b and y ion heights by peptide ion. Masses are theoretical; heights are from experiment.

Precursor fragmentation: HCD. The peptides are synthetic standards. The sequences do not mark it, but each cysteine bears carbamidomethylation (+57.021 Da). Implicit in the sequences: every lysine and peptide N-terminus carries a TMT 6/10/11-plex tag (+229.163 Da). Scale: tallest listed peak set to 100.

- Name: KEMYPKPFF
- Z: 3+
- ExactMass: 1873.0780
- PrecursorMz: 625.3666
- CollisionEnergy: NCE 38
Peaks
166.086	6.0 = y(1)
294.218	14.0 = b(1)(2+)
313.155	26.0 = y(2)
358.739	100.0 = b(2)(2+)
410.207	32.0 = y(3)
424.259	85.0 = b(3)(2+)
432.763	2.0 = y(5)(2+)
505.791	57.0 = b(4)(2+)
554.317	9.0 = b(5)(2+)
587.428	8.0 = b(1)
716.471	14.0 = b(2)
732.946	16.0 = b(6)(2+)
767.465	12.0 = y(4)
847.511	19.0 = b(3)
864.518	38.0 = y(5)
1010.575	20.0 = b(4)
1027.581	6.0 = y(6)
1107.627	1.0 = b(5)
1158.622	3.0 = y(7)
1287.665	2.0 = y(8)
//

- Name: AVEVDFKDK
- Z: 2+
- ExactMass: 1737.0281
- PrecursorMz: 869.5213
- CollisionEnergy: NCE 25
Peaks
301.207	17.0 = b(1)
376.276	100.0 = y(1)
400.276	17.0 = b(2)
491.303	9.0 = y(2)
498.318	40.0 = y(4)(2+)
529.318	21.0 = b(3)
555.832	3.0 = y(5)(2+)
605.366	11.0 = y(6)(2+)
624.374	4.0 = b(7)(2+)
628.387	16.0 = b(4)
669.887	4.0 = y(7)(2+)
681.887	57.0 = b(8)(2+)
719.421	9.0 = y(8)(2+)
743.414	65.0 = b(5)
848.561	7.0 = y(3)
890.482	5.0 = b(6)
995.629	61.0 = y(4)
1110.656	16.0 = y(5)
1209.724	15.0 = y(6)
1247.740	6.0 = b(7)
1338.767	13.0 = y(7)
1362.767	68.0 = b(8)
1437.835	10.0 = y(8)
//

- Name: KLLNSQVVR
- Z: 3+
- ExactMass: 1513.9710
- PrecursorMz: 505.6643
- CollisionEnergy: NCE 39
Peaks
175.119	77.0 = y(1)
274.187	6.0 = y(2)
294.218	26.0 = b(1)(2+)
350.760	25.0 = b(2)(2+)
373.256	4.0 = y(3)
407.302	28.0 = b(3)(2+)
464.323	32.0 = b(4)(2+)
501.314	5.0 = y(4)
507.839	32.0 = b(5)(2+)
571.869	100.0 = b(6)(2+)
587.428	4.0 = b(1)
588.346	10.0 = y(5)
621.403	43.0 = b(7)(2+)
670.937	18.0 = b(8)(2+)
702.389	24.0 = y(6)
813.596	2.0 = b(3)
815.473	14.0 = y(7)
928.557	15.0 = y(8)
1142.730	2.0 = b(6)
//

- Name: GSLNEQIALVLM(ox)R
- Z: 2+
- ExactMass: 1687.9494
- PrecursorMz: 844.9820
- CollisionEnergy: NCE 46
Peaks
175.119	48.0 = y(1)
287.192	20.0 = b(1)
374.224	50.0 = b(2)
487.308	31.0 = b(3)
601.351	57.0 = b(4)
730.393	55.0 = b(5)
858.452	100.0 = b(6)
971.536	28.0 = b(7)
1042.573	31.0 = b(8)
1155.657	8.0 = b(9)
1254.725	2.0 = b(10)
//

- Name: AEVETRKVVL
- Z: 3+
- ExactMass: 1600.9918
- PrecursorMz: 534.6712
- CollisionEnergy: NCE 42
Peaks
132.102	5.0 = y(1)
231.170	13.0 = y(2)
301.207	19.0 = b(1)
344.252	2.0 = y(4)(2+)
422.303	3.0 = y(5)(2+)
430.250	71.0 = b(2)
458.258	11.0 = b(6)(2+)
472.826	100.0 = y(6)(2+)
529.318	54.0 = b(3)
586.882	16.0 = y(8)(2+)
636.887	2.0 = b(7)(2+)
651.403	6.0 = y(9)(2+)
658.361	59.0 = b(4)
687.497	4.0 = y(4)
759.409	5.0 = b(5)
915.510	5.0 = b(6)
1073.688	1.0 = y(7)
//

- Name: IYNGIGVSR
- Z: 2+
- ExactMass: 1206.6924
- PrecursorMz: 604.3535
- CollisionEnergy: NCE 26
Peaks
175.119	48.0 = y(1)
262.151	4.0 = y(2)
343.254	72.0 = b(1)
418.241	9.0 = y(4)
506.318	21.0 = b(2)
531.325	5.0 = y(5)
588.346	16.0 = y(6)
620.361	18.0 = b(3)
677.382	20.0 = b(4)
702.389	21.0 = y(7)
790.466	44.0 = b(5)
847.488	41.0 = b(6)
865.453	100.0 = y(8)
946.556	39.0 = b(7)
1033.588	40.0 = b(8)
//